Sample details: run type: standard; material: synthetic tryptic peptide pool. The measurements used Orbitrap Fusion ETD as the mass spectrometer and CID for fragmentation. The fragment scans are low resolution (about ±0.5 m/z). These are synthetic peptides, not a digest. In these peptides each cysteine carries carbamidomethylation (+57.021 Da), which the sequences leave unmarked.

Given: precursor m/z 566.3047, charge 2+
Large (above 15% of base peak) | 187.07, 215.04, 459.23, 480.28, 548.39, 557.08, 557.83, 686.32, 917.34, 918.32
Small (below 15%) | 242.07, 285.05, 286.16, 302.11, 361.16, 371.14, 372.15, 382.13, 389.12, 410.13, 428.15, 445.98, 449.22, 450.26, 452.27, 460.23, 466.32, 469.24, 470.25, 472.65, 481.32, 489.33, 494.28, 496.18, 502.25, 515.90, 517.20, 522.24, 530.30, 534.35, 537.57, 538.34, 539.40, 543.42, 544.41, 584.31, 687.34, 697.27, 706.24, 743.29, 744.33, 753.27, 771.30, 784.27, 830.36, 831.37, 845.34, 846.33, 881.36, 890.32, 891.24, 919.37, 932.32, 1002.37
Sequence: TISSGPEVSVR
Certainty: 99%
Mods: none
Chemical formula: C47H82N14O18
Calculated mass: 1130.5932 Da
Share of listed intensity explained: 64%
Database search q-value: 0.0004
Observed mass: 1130.595 Da
Cleavage: one end was not made by the enzyme
Order not shown by the fragments: T1-I2, P6-E7, S9-R11
Peak labels: y3 361.16, y4 460.23, y6 686.32, y7 743.29, y8 830.36, y9 917.34, y9++ 459.23, b2 215.04, b3 302.11, b4 389.12, b8 771.30, b4-H2O 371.14, b5-H2O 428.15, b8-H2O 753.27, a2 187.07, precursor-H2O++ 557.08, y6 isotope 687.34, y7 isotope 744.33, y8 isotope 831.37, y9 isotope 918.32